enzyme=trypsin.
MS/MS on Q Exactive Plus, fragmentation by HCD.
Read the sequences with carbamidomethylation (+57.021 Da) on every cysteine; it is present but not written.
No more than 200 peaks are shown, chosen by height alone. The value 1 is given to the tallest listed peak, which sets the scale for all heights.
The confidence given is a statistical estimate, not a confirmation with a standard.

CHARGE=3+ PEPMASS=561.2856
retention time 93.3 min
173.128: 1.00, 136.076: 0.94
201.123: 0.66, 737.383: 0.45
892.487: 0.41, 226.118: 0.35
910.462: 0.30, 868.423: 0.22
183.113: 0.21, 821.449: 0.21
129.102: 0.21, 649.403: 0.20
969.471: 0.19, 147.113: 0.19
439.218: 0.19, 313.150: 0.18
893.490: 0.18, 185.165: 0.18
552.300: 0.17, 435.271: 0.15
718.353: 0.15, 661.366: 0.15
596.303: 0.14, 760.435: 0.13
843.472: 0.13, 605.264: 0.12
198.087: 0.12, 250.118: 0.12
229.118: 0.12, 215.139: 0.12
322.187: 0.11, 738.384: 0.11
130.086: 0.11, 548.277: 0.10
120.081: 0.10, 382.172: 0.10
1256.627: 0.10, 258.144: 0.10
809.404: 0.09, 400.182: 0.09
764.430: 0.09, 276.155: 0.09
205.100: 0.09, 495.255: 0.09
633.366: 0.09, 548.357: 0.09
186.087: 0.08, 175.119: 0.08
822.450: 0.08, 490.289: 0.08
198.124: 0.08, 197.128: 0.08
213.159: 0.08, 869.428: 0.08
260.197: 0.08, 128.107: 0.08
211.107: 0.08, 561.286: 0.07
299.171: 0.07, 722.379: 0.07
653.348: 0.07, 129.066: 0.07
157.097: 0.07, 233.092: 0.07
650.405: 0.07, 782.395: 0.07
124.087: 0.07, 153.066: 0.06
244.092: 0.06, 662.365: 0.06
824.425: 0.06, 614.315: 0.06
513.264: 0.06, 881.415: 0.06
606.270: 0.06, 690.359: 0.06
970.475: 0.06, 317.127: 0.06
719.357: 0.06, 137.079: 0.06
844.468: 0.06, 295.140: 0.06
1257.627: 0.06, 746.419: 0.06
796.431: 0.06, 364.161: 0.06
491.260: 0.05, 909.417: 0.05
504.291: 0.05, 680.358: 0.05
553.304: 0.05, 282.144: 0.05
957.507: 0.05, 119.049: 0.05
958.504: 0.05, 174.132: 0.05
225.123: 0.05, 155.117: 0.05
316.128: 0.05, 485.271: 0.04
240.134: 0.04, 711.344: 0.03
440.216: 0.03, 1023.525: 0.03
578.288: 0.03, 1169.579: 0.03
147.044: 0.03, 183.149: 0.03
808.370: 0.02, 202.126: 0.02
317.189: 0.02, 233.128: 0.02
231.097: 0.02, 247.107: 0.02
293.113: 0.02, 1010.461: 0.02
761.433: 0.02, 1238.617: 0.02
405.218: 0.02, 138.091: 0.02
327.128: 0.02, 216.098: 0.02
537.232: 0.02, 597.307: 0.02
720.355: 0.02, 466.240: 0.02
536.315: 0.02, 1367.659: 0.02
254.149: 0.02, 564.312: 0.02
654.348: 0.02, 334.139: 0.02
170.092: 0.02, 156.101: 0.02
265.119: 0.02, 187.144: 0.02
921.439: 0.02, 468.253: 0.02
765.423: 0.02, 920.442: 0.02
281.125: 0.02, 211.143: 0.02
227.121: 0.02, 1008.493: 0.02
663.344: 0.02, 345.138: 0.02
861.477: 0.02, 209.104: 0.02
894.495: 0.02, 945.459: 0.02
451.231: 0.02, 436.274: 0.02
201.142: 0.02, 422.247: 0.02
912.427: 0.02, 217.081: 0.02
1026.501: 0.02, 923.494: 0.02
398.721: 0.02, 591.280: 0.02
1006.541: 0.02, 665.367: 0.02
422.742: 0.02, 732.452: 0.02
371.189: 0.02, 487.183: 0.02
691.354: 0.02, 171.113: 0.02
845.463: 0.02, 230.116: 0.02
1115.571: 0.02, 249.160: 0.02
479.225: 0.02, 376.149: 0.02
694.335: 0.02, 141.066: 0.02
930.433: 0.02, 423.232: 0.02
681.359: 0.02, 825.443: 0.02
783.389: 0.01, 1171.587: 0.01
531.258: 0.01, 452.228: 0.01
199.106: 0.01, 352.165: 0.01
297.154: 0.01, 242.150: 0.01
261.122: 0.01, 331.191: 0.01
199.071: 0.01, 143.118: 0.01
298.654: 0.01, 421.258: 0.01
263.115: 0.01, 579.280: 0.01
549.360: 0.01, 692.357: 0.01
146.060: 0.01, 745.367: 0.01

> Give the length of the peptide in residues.
15 residues.

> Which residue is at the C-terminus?
Residue: lysine (K).

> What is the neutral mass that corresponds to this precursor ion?
Subtract 1.00728 from the m/z and multiply the result by 3: 1680.835 Da.

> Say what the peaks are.
129.102 -> y1-H2O+; 130.086 -> y1-NH3+; 136.076 -> Imm-Y; 137.079 -> Imm-Y isotope; 147.113 -> y1+; 173.128 -> a2+; 174.132 -> a2+ isotope; 183.113 -> b2-H2O+; 186.087 -> int GQ; 187.144 -> int LT-CO; 197.128 -> int VP; 198.087 -> int QS-H2O; 198.124 -> int PQ-CO; 201.123 -> b2+; 202.126 -> b2+ isotope; 211.107 -> y3-H2O++; 215.139 -> int LT; 216.098 -> int QS; 226.118 -> int PQ; 227.121 -> int PQ isotope; 242.150 -> int QL; 258.144 -> y2-H2O+; 265.119 -> int YE-CO; 276.155 -> y2+; 293.113 -> int YE; 295.140 -> int PQS-H2O; 299.171 -> int GQL; 313.150 -> int PQS; 317.127 -> int MGQ; 400.182 -> int PQSS; 439.218 -> y3+; 485.271 -> a5+; 495.255 -> b5-H2O+; 513.264 -> b5+; 552.300 -> y4+; 553.304 -> y4+ isotope; 561.286 -> precursor+++; 614.315 -> int PQSSLT; 680.358 -> y5+; 681.359 -> y5+ isotope; 737.383 -> y6+; 738.384 -> y6+ isotope; 782.395 -> y14-NH3++; 868.423 -> y7+; 869.428 -> y7+ isotope; 969.471 -> y8+; 970.475 -> y8+ isotope; 1169.579 -> y10+; 1238.617 -> y11-H2O+; 1256.627 -> y11+; 1257.627 -> y11+ isotope; 1367.659 -> y12-NH3+

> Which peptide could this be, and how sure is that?
TVPQSSLTMGQLYEK - 99%

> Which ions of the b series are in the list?
b2 and b5.

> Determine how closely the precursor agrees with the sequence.
The theoretical m/z is 561.2870, which gives an error of -2.6 ppm.

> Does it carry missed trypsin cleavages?
It has none.